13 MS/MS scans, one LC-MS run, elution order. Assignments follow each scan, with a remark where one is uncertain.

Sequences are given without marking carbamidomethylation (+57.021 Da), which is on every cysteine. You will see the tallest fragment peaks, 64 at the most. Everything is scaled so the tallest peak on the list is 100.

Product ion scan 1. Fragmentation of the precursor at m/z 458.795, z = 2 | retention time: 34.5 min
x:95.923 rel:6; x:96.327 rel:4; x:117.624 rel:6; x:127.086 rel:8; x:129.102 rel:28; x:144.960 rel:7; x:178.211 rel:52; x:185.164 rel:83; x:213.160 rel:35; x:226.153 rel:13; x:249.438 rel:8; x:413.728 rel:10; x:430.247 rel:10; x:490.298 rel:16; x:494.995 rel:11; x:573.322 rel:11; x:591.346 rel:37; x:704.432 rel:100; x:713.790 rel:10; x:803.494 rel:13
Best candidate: IVLTK[GG]TK, probability 95%
Chemical formula: C41H77N11O12
Monoisotopic mass: 915.5753 Da
Cleavages seen: 4 of 6
Protein: NudC domain-containing protein 2 (NUDCD2, Q8WVJ2)
Observed mass: 915.575 Da
Assigned peaks: 129.10 is y1-H2O+ | 185.16 is a2+ | 213.16 is b2+ | 490.30 is y3+ | 591.35 is y4+ | 704.43 is y5+ | 803.49 is y6+

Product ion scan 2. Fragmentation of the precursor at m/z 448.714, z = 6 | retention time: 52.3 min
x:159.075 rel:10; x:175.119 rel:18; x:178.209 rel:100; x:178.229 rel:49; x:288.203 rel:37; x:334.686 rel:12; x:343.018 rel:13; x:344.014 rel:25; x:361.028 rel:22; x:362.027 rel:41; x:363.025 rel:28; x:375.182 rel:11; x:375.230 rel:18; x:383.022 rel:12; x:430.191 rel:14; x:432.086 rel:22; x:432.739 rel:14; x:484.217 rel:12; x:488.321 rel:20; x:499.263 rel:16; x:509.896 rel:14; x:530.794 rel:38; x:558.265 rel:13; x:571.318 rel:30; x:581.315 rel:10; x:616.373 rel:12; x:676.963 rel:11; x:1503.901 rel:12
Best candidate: ADKDYHFK[GG]VDNDENEHQLSLR, probability 65%; else ADK[GG]DYHFKVDNDENEHQLSLR, probability 20%
Protein: Nucleophosmin (NPM1, P06748)
Observed mass: 2686.240 Da
Assigned peaks (best match): 159.08 is a2+ | 175.12 is y1+ | 288.20 is y2+ | 375.23 is y3+ | 430.19 is b4+ | 432.74 is y7-H2O++ | 488.32 is y4+ | 616.37 is y5+

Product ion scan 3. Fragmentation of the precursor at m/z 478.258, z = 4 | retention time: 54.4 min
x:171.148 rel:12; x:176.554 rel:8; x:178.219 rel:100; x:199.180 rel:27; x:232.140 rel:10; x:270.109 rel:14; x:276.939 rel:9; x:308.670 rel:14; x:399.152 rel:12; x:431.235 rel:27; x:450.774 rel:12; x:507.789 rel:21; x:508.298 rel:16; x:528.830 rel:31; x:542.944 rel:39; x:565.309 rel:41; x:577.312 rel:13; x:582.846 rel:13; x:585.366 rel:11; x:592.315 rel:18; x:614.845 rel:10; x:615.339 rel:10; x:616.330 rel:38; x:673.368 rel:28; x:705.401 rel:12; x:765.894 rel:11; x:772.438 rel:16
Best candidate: LGLPGDEVDNKVK[GG]GAAGR, probability 95%
Chemical formula: C80H136N26O28
Monoisotopic mass: 1909.0017 Da
Cleavages seen: 9 of 17
Protein: DNA-dependent protein kinase catalytic subunit (PRKDC, P78527)
Observed mass: 1909.003 Da
Assigned peaks: 232.14 is y2+ | 270.11 is int(PGD) | 399.15 is int(PGDE) | 431.24 is y5+ | 450.77 is y8++ | 507.79 is y9++ | 542.94 is y15+++ | 565.31 is y10++ | 614.85 is y11++ | 673.37 is y6+ | 772.44 is y7+

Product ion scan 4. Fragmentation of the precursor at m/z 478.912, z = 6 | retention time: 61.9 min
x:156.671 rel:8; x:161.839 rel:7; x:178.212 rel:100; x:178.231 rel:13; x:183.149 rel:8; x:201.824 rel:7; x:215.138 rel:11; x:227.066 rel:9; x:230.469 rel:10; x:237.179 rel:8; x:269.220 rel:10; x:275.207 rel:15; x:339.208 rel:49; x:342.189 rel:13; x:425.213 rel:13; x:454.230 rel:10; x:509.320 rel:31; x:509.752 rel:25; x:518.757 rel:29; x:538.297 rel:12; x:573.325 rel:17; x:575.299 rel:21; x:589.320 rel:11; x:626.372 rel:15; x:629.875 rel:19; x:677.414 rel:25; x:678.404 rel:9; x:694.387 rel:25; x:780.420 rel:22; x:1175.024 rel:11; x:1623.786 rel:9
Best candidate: MPLK[GG]TLHPLLEDGCIEDDPAPHKK, probability 90%
Chemical formula: C125H202N34O39S2
Monoisotopic mass: 2867.4310 Da
Cleavages seen: 11 of 23
Protein: E3 ubiquitin-protein ligase RNF213 (RNF213, Q63HN8)
Observed mass: 2867.428 Da
Assigned peaks: 215.14 is int(TL) | 275.21 is y2+ | 339.21 is y6++ | 342.19 is b3+ | 454.23 is y8++ | 509.32 is y4+ | 509.75 is y9-H2O++ | 518.76 is y9++ | 573.33 is b9++ | 575.30 is y10++ | 629.88 is b10++ | 677.41 is y6+ | 694.39 is b11++ | 780.42 is b13++

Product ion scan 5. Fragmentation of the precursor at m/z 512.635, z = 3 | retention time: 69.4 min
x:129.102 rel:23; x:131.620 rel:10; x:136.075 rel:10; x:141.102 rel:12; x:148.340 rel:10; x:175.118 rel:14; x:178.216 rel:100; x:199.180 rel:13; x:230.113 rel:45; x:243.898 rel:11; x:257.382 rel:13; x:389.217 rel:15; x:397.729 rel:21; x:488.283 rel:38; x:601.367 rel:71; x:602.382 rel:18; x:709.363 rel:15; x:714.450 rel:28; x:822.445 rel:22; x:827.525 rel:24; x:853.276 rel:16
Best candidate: HDTK[GG]LLILALER, probability 90%
Chemical formula: C68H118N20O20
Monoisotopic mass: 1534.8831 Da
Cleavages seen: 5 of 11
Protein: Pre-mRNA-processing-splicing factor 8 (PRPF8, Q6P2Q9)
Observed mass: 1534.883 Da
Assigned peaks: 175.12 is y1+ | 488.28 is y4+ | 601.37 is y5+ | 709.36 is b5+ | 714.45 is y6+ | 822.45 is b6+ | 827.53 is y7+

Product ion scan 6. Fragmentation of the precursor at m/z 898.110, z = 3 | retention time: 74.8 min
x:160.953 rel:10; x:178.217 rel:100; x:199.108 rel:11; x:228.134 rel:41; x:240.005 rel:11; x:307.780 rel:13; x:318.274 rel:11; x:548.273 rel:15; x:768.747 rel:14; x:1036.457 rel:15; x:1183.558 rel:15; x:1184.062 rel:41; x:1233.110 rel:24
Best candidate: LNVTEQEK[GG]IDKLMIEMDGTENK, probability 35%; else LNVTEQEKIDK[GG]LMIEMDGTENK, probability 20%; else none of these, probability 45%
Observed mass: 2691.308 Da
Assigned peaks (best match): 228.13 is b2+ | 548.27 is y5+ | 1036.46 is y9+ | 1183.56 is y19++ | 1184.06 is y19++ isotope | 1233.11 is y20++

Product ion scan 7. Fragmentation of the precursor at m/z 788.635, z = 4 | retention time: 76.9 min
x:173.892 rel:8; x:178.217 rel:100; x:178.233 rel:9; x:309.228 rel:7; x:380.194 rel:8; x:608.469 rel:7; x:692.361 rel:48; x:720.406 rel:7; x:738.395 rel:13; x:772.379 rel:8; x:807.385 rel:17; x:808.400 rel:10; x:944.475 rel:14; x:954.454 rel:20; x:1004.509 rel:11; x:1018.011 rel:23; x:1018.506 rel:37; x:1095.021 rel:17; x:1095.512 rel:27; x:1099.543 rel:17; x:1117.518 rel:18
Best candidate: EIHPPFK[GG]PATGRPEDTFYFDPEFTAK, probability 90%
Chemical formula: C147H207N35O43
Monoisotopic mass: 3150.5087 Da
Cleavages seen: 7 of 25
Protein: Ribosomal protein S6 kinase alpha-3 (RPS6KA3, P51812)
Observed mass: 3150.511 Da
Assigned peaks: 380.19 is b3+ | 692.36 is y6+ | 807.39 is y7+ | 944.48 is b16++ | 954.45 is y8+ | 1018.01 is b17++ | 1018.51 is b17++ isotope | 1095.02 is y19++ | 1099.54 is b18++ | 1117.52 is y9+

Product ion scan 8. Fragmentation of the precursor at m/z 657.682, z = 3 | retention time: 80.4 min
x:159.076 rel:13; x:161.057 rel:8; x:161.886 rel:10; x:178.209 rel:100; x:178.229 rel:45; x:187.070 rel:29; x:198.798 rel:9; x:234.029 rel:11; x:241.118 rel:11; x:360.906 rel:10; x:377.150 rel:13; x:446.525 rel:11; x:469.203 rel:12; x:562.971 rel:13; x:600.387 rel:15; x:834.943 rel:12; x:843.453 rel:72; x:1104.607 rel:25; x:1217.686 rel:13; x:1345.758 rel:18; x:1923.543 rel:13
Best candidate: DAVPDQQLDFK[GG]QLLAR, probability 90%
Chemical formula: C86H139N25O28
Monoisotopic mass: 1970.0221 Da
Cleavages seen: 6 of 15
Protein: Putative ATP-dependent RNA helicase DHX57 (DHX57, Q6P158)
Observed mass: 1970.024 Da
Assigned peaks: 159.08 is a2+ | 187.07 is b2+ | 469.20 is int(PDQQ) | 600.39 is y5+ | 834.94 is y13-NH3++ | 843.45 is y13++ | 1104.61 is y8+ | 1217.69 is y9+ | 1345.76 is y10+

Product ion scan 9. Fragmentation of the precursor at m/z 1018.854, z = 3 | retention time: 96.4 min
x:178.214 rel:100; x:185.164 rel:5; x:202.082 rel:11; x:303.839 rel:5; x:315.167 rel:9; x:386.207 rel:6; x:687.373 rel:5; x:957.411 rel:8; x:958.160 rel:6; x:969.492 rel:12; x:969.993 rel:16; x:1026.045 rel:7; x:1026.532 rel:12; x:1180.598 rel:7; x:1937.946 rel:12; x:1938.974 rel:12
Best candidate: SNLAYDIVQLPTGLTGIK[GG]VTYMEEER, probability 60%; else none of these, probability 40%
Observed mass: 3053.540 Da
Assigned peaks: 202.08 is b2+ | 315.17 is b3+ | 386.21 is b4+ | 957.41 is y7+ | 969.49 is y16++ | 969.99 is y16++ isotope | 1026.05 is y17++ | 1937.95 is y16+

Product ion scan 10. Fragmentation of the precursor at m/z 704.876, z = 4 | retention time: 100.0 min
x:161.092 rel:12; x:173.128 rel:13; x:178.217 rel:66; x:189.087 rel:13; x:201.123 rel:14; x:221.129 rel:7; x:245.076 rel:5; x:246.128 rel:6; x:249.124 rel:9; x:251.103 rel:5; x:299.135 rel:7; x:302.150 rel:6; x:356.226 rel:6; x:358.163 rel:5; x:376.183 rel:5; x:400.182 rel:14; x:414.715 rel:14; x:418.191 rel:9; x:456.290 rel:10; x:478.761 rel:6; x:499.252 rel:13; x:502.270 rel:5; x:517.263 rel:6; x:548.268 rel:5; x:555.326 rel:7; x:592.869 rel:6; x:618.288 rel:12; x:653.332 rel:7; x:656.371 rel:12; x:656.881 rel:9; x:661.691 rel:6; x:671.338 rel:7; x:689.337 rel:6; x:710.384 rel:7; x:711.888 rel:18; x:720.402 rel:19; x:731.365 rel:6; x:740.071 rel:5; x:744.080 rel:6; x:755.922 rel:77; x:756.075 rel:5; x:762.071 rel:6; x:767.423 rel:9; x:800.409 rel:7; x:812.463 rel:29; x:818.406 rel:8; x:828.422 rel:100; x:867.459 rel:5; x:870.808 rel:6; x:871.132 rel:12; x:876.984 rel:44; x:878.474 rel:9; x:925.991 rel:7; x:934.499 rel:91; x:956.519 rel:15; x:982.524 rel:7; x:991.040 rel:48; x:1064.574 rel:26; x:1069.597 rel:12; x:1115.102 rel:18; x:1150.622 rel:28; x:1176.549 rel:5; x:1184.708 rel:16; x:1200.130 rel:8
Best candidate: TSQTVATFLDELAQK[GG]LKPLGEQER, probability 99%
Chemical formula: C122H202N34O42
Monoisotopic mass: 2815.4716 Da
Cleavages seen: 17 of 23
Protein: Thimet oligopeptidase (THOP1, P52888)
Observed mass: 2815.475 Da
Assigned peaks: 161.09 is a2+ | 173.13 is int(TV-CO) | 189.09 is b2+ | 201.12 is int(TV) | 221.13 is int(TF-CO) | 245.08 is int(DE) | 249.12 is int(TF) | 299.14 is b3-H2O+ | 356.23 is int(K[GG]L) | 358.16 is int(LDE) | 400.18 is b4-H2O+ | 414.72 is y7++ | 418.19 is b4+ | 478.76 is y8++ | 499.25 is b5-H2O+ | 517.26 is b5+ | 555.33 is int(LAQK[GG]) | 618.29 is y5+ | 656.37 is y10++ | 671.34 is b7-H2O+ | 689.34 is b7+ | 711.89 is y11-NH3++ | 720.40 is y11++ | 731.37 is y6+ | 755.92 is y12++ | 767.42 is y19+++ | 812.46 is y13++ | 818.41 is b8-H2O+ | 828.42 is y7+ | 876.98 is y14++ | 925.99 is y15-NH3++ | 934.50 is y15++ | 956.52 is y8+ | 982.52 is y16-NH3++ | 991.04 is y16++ | 1064.57 is y17++ | 1069.60 is y9+ | 1115.10 is y18++ | 1150.62 is y19++ | 1176.55 is b11-NH3+

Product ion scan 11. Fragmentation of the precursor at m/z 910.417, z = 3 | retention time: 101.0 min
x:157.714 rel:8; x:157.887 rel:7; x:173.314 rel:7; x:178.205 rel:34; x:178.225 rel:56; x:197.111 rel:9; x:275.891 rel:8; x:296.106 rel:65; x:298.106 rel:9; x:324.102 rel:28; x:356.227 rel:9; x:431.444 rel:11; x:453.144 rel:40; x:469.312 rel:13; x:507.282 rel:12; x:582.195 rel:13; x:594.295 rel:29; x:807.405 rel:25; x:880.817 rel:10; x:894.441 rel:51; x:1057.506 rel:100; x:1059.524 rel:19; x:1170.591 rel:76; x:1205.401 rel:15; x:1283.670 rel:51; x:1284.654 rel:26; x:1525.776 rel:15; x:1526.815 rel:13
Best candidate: CYEEGMYEAAK[GG]LLYSNVSNFAR, probability 90%
Chemical formula: C119H177N31O39S2
Monoisotopic mass: 2728.2261 Da
Cleavages seen: 9 of 21
Protein: Clathrin heavy chain 2 (CLTCL1, P53675)
Observed mass: 2728.229 Da
Assigned peaks: 296.11 is a2+ | 324.10 is b2+ | 356.23 is int(K[GG]L) | 453.14 is b3+ | 469.31 is int(K[GG]LL) | 582.20 is b4+ | 594.30 is y5+ | 807.41 is y7+ | 894.44 is y8+ | 1057.51 is y9+ | 1170.59 is y10+ | 1283.67 is y11+

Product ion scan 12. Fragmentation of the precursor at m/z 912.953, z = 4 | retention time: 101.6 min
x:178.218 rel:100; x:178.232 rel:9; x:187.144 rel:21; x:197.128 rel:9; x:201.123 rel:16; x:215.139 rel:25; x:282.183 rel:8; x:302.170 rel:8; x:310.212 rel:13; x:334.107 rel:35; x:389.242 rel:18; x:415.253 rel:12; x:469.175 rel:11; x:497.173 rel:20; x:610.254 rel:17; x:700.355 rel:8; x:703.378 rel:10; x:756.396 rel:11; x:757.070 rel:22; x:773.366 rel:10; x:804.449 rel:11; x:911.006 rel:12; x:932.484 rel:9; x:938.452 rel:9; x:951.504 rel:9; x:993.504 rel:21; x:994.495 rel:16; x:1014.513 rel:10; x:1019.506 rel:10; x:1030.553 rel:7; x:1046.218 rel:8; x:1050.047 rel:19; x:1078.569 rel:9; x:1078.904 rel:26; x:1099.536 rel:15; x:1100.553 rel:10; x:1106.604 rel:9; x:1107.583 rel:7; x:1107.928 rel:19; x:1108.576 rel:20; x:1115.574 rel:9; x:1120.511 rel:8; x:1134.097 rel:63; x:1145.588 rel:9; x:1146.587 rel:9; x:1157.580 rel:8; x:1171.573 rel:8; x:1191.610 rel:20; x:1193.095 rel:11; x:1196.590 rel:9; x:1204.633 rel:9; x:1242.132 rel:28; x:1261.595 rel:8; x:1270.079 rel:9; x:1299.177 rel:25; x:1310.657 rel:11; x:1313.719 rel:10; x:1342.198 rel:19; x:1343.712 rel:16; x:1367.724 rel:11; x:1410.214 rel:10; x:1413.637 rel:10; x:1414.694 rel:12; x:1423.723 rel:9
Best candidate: SDMYILNESLTDPAIVK[GG]VFHGADSDIEWLQK, probability 75%; else SDMYILNESLTDPAIVKVFHGADSDIEWLQK[GG], probability 15%
Protein: Exosome complex component 10 (EXOSC10, Q01780)
Observed mass: 3647.783 Da
Assigned peaks (best match): 282.18 is int(PAI) | 302.17 is int(SLT) | 334.11 is b3+ | 469.18 is a4+ | 497.17 is b4+ | 610.25 is b5+ | 703.38 is y5+ | 756.40 is y19+++ | 773.37 is y13++ | 993.50 is y16++ | 994.50 is b17-NH3++ | 1050.05 is y17++ | 1134.10 is y19++ | 1191.61 is y20++ | 1242.13 is y21++ | 1261.60 is y11+ | 1342.20 is y23++

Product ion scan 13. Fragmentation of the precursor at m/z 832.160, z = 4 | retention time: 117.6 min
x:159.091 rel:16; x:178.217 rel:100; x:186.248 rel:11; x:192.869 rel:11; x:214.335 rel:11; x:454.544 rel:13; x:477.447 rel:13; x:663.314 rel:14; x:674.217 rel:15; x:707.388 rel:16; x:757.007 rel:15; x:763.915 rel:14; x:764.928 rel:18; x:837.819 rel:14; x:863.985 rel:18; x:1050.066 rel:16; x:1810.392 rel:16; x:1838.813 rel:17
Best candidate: DNWVSFMDTMLQMSILGSAK[GG]HGLYLPTR, probability 60%; else none of these, probability 40%
Observed mass: 3324.611 Da
Assigned peaks: 159.09 is imm. W | 707.39 is y12++ | 763.92 is y13++ | 863.99 is y15++ | 1050.07 is y18++

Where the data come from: Organism(s): Homo sapiens. The sample: strain: HEK293T; material: cells; genotype: mysterin RING finger mutant (H4014N) overexpression; extract: K-ε-GG ubiquitin remnant peptide enrichment. The digestion used trypsin. Recorded with HCD fragmentation (instrument: Orbitrap Fusion Lumos).